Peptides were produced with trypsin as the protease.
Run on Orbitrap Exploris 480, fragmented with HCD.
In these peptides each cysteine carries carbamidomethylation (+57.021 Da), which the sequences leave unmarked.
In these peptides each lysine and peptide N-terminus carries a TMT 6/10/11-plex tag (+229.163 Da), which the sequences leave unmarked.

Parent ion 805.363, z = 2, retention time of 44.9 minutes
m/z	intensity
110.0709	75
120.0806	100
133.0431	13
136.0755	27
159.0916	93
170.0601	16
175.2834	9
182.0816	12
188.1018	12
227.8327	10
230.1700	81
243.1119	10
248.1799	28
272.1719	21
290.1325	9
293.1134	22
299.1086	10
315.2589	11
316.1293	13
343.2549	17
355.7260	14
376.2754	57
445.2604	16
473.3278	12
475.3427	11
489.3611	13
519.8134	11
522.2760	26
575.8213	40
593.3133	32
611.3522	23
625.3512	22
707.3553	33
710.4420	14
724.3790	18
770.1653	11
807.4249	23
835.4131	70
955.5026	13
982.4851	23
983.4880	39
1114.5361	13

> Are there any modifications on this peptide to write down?
No modification to report.

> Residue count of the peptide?
Its length is 10 residues.

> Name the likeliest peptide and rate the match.
EYANQFMWEY
Certainty: 99%
Not ruled out: none

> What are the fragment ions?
{"imm(F)": 120.0806, "imm(Y)": 136.0755, "imm(W)": 159.0916, "y1": 182.0816, "tag ion": 230.1700, "y2-H2O": 293.1134, "b2": 522.2760, "b3": 593.3133, "b4": 707.3553, "a5": 807.4249, "b5": 835.4131, "b6": 982.4851}